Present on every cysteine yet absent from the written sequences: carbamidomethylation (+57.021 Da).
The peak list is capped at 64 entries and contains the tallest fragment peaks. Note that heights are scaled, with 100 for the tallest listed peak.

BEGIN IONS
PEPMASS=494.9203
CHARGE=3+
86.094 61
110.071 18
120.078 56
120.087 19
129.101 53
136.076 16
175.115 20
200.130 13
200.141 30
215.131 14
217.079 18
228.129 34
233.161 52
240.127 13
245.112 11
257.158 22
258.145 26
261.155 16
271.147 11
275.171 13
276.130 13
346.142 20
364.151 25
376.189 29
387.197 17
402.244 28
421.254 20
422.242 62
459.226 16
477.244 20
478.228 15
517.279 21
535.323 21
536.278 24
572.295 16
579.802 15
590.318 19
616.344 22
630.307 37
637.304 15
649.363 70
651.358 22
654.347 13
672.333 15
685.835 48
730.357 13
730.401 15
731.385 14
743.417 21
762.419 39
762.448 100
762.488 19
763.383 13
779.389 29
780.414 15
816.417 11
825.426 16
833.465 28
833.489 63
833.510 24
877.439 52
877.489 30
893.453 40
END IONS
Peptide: LFDTLNEDLFQK 0.99
PTMs: none | Chemical formula: C68H103N15O22 | Calculated mass: 1481.7402 Da | Error: -0.8 ppm | Cleavages seen: 8 of 11 | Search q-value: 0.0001 | Protein match: Heat shock 70 kDa protein 13 (HSPA13, P48723) | Residues: 369-380 | Taxon: Homo sapiens | Neutral mass: 1481.739 Da
Fragment matches:
imm(L/I)	86.094
y1-H2O	129.101
a2	233.161
y2-NH3	258.145
b2	261.155
y2	275.171
int(FDT-H2O)	346.142
int(FDT)	364.151
b3	376.189
y3	422.242
b4-H2O	459.226
b4	477.244
y4	535.323
b5	590.318
y6	779.389
y7	893.453

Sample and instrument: The sample under study is from Homo sapiens. The sample: material: induced pluripotent stem cells; strain: 32R1-P32. Proteolysis: trypsin. The measurements were made on TripleTOF 5600.